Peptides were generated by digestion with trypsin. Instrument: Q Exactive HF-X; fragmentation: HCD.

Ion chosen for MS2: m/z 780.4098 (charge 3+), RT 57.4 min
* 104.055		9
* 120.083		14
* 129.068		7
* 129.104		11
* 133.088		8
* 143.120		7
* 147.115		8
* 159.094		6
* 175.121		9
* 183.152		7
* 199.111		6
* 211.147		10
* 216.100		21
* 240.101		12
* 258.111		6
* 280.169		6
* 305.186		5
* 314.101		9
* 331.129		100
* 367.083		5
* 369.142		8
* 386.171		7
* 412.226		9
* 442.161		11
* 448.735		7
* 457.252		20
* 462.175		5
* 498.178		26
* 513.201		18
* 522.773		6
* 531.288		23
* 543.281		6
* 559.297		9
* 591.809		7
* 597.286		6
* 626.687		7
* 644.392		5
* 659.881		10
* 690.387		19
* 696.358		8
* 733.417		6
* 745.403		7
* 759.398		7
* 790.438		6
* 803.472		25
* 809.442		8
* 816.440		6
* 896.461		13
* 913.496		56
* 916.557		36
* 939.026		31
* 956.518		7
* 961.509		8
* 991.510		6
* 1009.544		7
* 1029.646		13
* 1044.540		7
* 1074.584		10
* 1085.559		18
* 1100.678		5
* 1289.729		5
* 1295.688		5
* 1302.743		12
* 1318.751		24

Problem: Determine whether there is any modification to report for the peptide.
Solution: No, none to report.

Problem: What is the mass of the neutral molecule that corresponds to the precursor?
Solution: Result 2338.208 Da; calc: (m/z − 1.00728) × 3.

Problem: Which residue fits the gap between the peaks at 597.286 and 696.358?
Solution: Observed difference: 99.072. Matching residue: valine (V). Residue mass: 99.068.

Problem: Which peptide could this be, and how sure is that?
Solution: MTNHIVLFEPLMPANTGNIAR (prob. 0.90)

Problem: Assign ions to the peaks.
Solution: 104.055 -> M immonium, 120.083 -> F immonium, 175.121 -> y1, 448.735 -> y9-NH3 2+, 457.252 -> y9 2+, 522.773 -> y10 2+, 543.281 -> b9 2+, 591.809 -> b10 2+, 597.286 -> b5, 696.358 -> b6, 745.403 -> y7, 809.442 -> b7, 816.440 -> y8, 896.461 -> y9-NH3, 913.496 -> y9, 956.518 -> b8, 1044.540 -> y10, 1085.559 -> b9, 1295.688 -> b11
Looks chimeric with: TNDMPTVNFPVIIHDIPEGTK [z=3] - 147.115 -> y1, 216.100 -> b2, 305.186 -> y3, 331.129 -> b3, 759.398 -> y7, 1009.544 -> y9, 1318.751 -> y12